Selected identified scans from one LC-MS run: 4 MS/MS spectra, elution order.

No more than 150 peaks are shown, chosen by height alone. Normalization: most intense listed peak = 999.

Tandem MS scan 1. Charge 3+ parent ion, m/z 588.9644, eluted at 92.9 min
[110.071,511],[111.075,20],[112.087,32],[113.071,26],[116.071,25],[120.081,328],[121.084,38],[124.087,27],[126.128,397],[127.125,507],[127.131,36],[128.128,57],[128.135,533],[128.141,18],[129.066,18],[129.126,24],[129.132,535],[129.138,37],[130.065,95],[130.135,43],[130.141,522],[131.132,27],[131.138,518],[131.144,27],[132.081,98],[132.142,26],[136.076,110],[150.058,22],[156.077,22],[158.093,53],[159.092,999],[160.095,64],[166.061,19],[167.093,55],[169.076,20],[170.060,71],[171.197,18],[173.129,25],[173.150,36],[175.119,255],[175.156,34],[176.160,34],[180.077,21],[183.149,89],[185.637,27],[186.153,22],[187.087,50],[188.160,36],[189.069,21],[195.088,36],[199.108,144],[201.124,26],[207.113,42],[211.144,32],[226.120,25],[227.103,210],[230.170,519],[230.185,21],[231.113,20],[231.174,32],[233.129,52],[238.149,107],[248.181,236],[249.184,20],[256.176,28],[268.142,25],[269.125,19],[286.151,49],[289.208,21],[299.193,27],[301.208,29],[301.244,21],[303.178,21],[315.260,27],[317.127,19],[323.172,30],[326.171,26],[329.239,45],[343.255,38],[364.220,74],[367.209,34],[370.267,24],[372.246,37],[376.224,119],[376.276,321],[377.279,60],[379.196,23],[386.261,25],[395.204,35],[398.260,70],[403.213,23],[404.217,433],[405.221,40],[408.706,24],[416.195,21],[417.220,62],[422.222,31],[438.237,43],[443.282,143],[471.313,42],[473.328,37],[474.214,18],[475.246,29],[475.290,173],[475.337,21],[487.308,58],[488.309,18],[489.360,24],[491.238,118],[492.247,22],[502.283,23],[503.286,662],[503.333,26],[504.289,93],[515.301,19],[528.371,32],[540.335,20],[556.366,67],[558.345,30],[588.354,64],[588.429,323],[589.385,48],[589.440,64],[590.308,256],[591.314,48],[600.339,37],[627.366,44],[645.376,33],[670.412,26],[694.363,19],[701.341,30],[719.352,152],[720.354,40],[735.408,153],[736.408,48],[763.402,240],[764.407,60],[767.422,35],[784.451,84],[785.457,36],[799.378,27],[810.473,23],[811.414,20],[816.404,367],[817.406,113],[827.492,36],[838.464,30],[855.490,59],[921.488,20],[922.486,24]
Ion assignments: 175.119 -> y1; 303.178 -> y2; 491.238 -> y4; 719.352 -> y6; 816.404 -> y7; 408.706 -> y7++; 404.217 -> b1; 503.286 -> b2; 600.339 -> b3; 763.402 -> b4; 158.093 -> y1-NH3; 286.151 -> y2-NH3; 474.214 -> y4-NH3; 701.341 -> y6-H2O; 799.378 -> y7-NH3; 376.224 -> a1; 475.290 -> a2; 735.408 -> a4; 189.069 -> GM internal; 199.108 -> PE-CO internal; 227.103 -> PE internal; 317.127 -> GMQ internal; 326.171 -> PEV internal; 416.195 -> VGMQ internal; 112.087 -> imm R-NH3; 136.076 -> imm Y; 159.092 -> imm W; 230.170 -> tag ion; 126.128 -> reporter ion; 127.125 -> reporter ion; 127.131 -> reporter ion; 128.128 -> reporter ion; 128.135 -> reporter ion; 128.141 -> reporter ion; 129.126 -> reporter ion; 129.132 -> reporter ion; 129.138 -> reporter ion; 130.135 -> reporter ion; 130.141 -> reporter ion; 131.132 -> reporter ion; 131.138 -> reporter ion; 131.144 -> reporter ion; 132.142 -> reporter ion isotope; 160.095 -> imm W isotope; 231.174 -> tag ion isotope; 405.221 -> b1 isotope; 504.289 -> b2 isotope; 720.354 -> y6 isotope; 736.408 -> a4 isotope; 764.407 -> b4 isotope; 817.406 -> y7 isotope
Suggested sequence: [+229.1629]-C[+71.0371]VPYWPEVGMQR (0.90)
Organism: Homo sapiens | Precursor neutral mass: 1763.871 Da

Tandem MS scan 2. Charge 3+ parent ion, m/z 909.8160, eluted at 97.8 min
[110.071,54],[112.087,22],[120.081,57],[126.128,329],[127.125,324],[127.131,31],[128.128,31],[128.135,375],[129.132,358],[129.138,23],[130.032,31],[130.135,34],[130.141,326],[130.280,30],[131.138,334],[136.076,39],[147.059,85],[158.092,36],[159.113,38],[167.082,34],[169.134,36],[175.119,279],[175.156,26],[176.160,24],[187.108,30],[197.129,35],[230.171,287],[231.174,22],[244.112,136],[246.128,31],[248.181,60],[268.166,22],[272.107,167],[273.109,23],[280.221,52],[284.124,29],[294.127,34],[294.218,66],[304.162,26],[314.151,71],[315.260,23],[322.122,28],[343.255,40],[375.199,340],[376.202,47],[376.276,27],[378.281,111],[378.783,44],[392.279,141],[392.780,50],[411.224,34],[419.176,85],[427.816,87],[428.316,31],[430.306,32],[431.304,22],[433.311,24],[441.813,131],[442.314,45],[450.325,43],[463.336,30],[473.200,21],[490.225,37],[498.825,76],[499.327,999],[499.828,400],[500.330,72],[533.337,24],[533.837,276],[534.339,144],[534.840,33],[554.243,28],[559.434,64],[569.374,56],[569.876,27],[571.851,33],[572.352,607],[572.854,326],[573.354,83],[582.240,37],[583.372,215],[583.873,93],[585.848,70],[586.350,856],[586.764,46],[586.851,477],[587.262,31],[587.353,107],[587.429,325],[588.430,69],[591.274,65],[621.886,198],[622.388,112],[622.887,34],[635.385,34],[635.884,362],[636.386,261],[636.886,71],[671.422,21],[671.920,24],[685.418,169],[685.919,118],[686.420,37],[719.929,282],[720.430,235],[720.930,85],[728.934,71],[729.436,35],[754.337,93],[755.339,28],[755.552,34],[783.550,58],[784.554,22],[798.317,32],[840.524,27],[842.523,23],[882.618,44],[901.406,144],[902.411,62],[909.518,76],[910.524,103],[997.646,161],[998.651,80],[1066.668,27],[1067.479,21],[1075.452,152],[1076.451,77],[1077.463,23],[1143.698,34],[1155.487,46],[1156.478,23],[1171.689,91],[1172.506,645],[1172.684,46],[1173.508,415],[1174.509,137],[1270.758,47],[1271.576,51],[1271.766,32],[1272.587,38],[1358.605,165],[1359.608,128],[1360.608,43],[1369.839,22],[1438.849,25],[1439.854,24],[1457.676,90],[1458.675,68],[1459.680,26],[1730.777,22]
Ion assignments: 175.119 -> y1; 304.162 -> y2; 375.199 -> y3; 490.225 -> y4; 591.274 -> y5; 754.337 -> y6; 901.406 -> y7; 1075.452 -> y8; 1172.506 -> y9; 1271.576 -> y10; 1358.605 -> y11; 1457.676 -> y12; 1730.777 -> y14; 587.429 -> b1; 294.218 -> b1++; 783.550 -> b3; 392.279 -> b3++; 882.618 -> b4; 441.813 -> b4++; 997.646 -> b5; 499.327 -> b5++; 1171.689 -> b6; 586.350 -> b6++; 1270.758 -> b7; 635.884 -> b7++; 1369.839 -> b8; 685.418 -> b8++; 728.934 -> b9++; 158.092 -> y1-NH3; 473.200 -> y4-NH3; 1155.487 -> y9-NH3; 1438.849 -> b9-H2O; 719.929 -> b9-H2O++; 559.434 -> a1; 755.552 -> a3; 1143.698 -> a6; 159.113 -> VS-CO internal; 169.134 -> PV-CO internal; 187.108 -> VS internal; 197.129 -> PV internal; 244.112 -> PC[+71.0371]-CO internal; 272.107 -> PC[+71.0371] internal; 294.127 -> C[+71.0371]F-CO internal; 322.122 -> C[+71.0371]F internal; 411.224 -> PVVD internal; 419.176 -> PC[+71.0371]F internal; 582.240 -> PC[+71.0371]FY internal; 798.317 -> PC[+71.0371]FYTD internal; 112.087 -> imm R-NH3; 120.081 -> imm F; 136.076 -> imm Y; 230.171 -> tag ion; 126.128 -> reporter ion; 127.125 -> reporter ion; 127.131 -> reporter ion; 128.128 -> reporter ion; 128.135 -> reporter ion; 129.132 -> reporter ion; 129.138 -> reporter ion; 130.135 -> reporter ion; 130.141 -> reporter ion; 131.138 -> reporter ion; 231.174 -> tag ion isotope; 273.109 -> PC[+71.0371] internal isotope; 376.202 -> y3 isotope; 392.780 -> b3++ isotope; 442.314 -> b4++ isotope; 499.828 -> b5++ isotope; 500.330 -> b5++ 2nd isotope; 586.851 -> b6++ isotope; 587.353 -> b6++ 2nd isotope; 588.430 -> b1 isotope; 636.386 -> b7++ isotope; 636.886 -> b7++ 2nd isotope; 685.919 -> b8++ isotope; 686.420 -> b8++ 2nd isotope; 720.430 -> b9-H2O++ isotope; 720.930 -> b9-H2O++ 2nd isotope; 729.436 -> b9++ isotope; 755.339 -> y6 isotope; 784.554 -> b3 isotope; 902.411 -> y7 isotope; 998.651 -> b5 isotope; 1076.451 -> y8 isotope; 1077.463 -> y8 2nd isotope; 1172.684 -> b6 isotope; 1173.508 -> y9 isotope; 1174.509 -> y9 2nd isotope; 1271.766 -> b7 isotope; 1272.587 -> y10 isotope; 1359.608 -> y11 isotope; 1360.608 -> y11 2nd isotope; 1439.854 -> b9-H2O isotope; 1458.675 -> y12 isotope; 1459.680 -> y12 2nd isotope
Suggested sequence: [+229.1629]-K[+229.1629]PVVDC[+71.0371]VVSVPC[+71.0371]FYTDAER (0.90)
Organism: Homo sapiens | Precursor neutral mass: 2726.426 Da

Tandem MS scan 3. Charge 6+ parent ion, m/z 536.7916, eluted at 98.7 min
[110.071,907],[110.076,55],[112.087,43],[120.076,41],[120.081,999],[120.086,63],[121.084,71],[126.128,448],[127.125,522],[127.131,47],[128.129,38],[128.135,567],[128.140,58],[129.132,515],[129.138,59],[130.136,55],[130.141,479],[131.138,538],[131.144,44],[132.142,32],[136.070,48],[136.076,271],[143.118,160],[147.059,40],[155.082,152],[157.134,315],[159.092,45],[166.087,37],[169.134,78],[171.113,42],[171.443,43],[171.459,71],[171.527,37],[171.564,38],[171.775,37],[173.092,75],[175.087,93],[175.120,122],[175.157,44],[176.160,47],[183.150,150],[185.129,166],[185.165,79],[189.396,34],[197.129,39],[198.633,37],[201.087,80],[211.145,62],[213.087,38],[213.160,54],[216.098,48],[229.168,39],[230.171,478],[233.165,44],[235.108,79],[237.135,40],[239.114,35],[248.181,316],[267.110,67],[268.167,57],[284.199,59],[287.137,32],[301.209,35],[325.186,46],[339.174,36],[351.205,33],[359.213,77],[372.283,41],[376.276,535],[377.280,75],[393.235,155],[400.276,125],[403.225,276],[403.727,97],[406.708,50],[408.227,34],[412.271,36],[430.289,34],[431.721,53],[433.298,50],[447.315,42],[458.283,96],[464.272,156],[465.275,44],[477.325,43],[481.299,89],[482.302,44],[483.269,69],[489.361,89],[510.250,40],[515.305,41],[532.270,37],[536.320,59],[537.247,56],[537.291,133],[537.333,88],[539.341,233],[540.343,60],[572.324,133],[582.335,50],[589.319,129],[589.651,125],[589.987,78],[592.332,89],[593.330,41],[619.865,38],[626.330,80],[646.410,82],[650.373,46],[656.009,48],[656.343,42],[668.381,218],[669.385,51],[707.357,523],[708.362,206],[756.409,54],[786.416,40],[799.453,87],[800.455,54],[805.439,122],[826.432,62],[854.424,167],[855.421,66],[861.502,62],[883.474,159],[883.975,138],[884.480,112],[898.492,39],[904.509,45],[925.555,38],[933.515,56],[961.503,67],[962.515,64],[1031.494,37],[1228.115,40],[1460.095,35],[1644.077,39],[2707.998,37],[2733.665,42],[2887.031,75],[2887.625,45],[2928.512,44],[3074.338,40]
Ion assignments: 376.276 -> y1; 539.341 -> y2; 668.381 -> y3; 805.439 -> y4; 403.225 -> y4++; 904.509 -> y5; 883.474 -> y12++; 589.319 -> y12+++; 656.009 -> y14+++; 393.235 -> b1; 464.272 -> b2; 592.332 -> b3; 707.357 -> b4; 854.424 -> b5; 650.373 -> y3-H2O; 826.432 -> y11-NH3++; 143.118 -> VA-CO internal; 157.134 -> AI-CO internal; 169.134 -> PV-CO internal; 171.113 -> VA internal; 173.092 -> AE-CO internal; 185.129 -> AI internal; 185.165 -> LV-CO internal; 197.129 -> PV internal; 201.087 -> AE internal; 213.160 -> LV internal; 237.135 -> HV internal; 239.114 -> TH internal; 267.110 -> HE internal; 284.199 -> LVA internal; 110.071 -> imm H; 112.087 -> imm R-NH3; 120.081 -> imm F; 136.076 -> imm Y; 230.171 -> tag ion; 126.128 -> reporter ion; 127.125 -> reporter ion; 127.131 -> reporter ion; 128.129 -> reporter ion; 128.135 -> reporter ion; 128.140 -> reporter ion; 129.132 -> reporter ion; 129.138 -> reporter ion; 130.136 -> reporter ion; 130.141 -> reporter ion; 131.138 -> reporter ion; 131.144 -> reporter ion; 121.084 -> imm F isotope; 132.142 -> reporter ion isotope; 377.280 -> y1 isotope; 403.727 -> y4++ isotope; 465.275 -> b2 isotope; 540.343 -> y2 isotope; 589.651 -> y12+++ isotope; 589.987 -> y12+++ 2nd isotope; 593.330 -> b3 isotope; 656.343 -> y14+++ isotope; 669.385 -> y3 isotope; 708.362 -> b4 isotope; 855.421 -> b5 isotope; 883.975 -> y12++ isotope; 884.480 -> y12++ 2nd isotope
Suggested sequence: [+229.1629]-YAQDFLVAIAEPVC[+71.0371]RPTHVHEYK[+229.1629] (0.90)
Organism: Homo sapiens | Precursor neutral mass: 3214.706 Da

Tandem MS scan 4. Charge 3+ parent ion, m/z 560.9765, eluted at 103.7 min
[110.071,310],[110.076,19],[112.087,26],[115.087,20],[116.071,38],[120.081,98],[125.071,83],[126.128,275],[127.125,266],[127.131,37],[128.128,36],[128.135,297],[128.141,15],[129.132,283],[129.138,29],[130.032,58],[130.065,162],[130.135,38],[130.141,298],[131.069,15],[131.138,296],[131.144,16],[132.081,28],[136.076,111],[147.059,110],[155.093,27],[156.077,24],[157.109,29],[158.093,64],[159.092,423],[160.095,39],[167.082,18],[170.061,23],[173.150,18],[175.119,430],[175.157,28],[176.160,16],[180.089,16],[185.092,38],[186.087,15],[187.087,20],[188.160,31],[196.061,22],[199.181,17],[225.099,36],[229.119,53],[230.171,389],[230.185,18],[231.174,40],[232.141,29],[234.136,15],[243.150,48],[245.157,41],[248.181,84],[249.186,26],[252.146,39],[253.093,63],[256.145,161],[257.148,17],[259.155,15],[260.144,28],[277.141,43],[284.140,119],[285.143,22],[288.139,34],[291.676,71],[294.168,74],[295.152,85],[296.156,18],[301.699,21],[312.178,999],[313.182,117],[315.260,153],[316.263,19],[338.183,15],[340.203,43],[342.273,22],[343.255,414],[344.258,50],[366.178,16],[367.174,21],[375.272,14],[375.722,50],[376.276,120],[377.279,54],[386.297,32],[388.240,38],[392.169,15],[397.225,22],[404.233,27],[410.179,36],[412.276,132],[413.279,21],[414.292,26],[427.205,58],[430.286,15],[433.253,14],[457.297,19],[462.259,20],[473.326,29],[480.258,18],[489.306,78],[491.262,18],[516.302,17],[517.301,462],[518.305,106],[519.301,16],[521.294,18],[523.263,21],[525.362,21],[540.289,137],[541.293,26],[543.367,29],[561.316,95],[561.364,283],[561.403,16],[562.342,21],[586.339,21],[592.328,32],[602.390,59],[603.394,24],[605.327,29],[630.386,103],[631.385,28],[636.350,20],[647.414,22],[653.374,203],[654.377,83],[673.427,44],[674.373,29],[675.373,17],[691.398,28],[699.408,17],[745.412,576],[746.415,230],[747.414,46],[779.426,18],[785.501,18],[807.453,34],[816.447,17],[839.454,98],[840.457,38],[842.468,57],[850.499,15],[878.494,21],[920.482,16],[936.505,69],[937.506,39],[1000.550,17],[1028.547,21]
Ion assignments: 175.119 -> y1; 312.178 -> y2; 427.205 -> y3; 540.289 -> y4; 653.374 -> y5; 839.454 -> y6; 936.505 -> y7; 343.255 -> b1; 517.301 -> b2; 630.386 -> b3; 745.412 -> b4; 842.468 -> b5; 1028.547 -> b6; 157.109 -> y1-H2O; 158.093 -> y1-NH3; 294.168 -> y2-H2O; 295.152 -> y2-NH3; 410.179 -> y3-NH3; 523.263 -> y4-NH3; 636.350 -> y5-NH3; 315.260 -> a1; 489.306 -> a2; 602.390 -> a3; 1000.550 -> a6; 225.099 -> DH-CO internal; 229.119 -> ID internal; 253.093 -> DH internal; 256.145 -> PW-CO internal; 260.144 -> C[+71.0371]I-CO internal; 284.140 -> PW internal; 288.139 -> C[+71.0371]I internal; 366.178 -> LDH internal; 397.225 -> PWL internal; 110.071 -> imm H; 112.087 -> imm R-NH3; 159.092 -> imm W; 230.171 -> tag ion; 126.128 -> reporter ion; 127.125 -> reporter ion; 127.131 -> reporter ion; 128.128 -> reporter ion; 128.135 -> reporter ion; 128.141 -> reporter ion; 129.132 -> reporter ion; 129.138 -> reporter ion; 130.135 -> reporter ion; 130.141 -> reporter ion; 131.138 -> reporter ion; 131.144 -> reporter ion; 160.095 -> imm W isotope; 231.174 -> tag ion isotope; 257.148 -> PW-CO internal isotope; 285.143 -> PW internal isotope; 296.156 -> y2-NH3 isotope; 313.182 -> y2 isotope; 316.263 -> a1 isotope; 344.258 -> b1 isotope; 518.305 -> b2 isotope; 541.293 -> y4 isotope; 603.394 -> a3 isotope; 631.385 -> b3 isotope; 654.377 -> y5 isotope; 746.415 -> b4 isotope; 747.414 -> b4 2nd isotope; 840.457 -> y6 isotope; 937.506 -> y7 isotope
Suggested sequence: [+229.1629]-IC[+71.0371]IDPWLLDHR (0.90)
Organism: Homo sapiens | Precursor neutral mass: 1679.908 Da

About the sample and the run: The sample is from Homo sapiens. Recorded for this sample: strain: HUDEP2; material: cells; mixed conditions: wild type and HBB knockout. Enzyme used for proteolysis: trypsin. Setup: LTQ Orbitrap, HCD.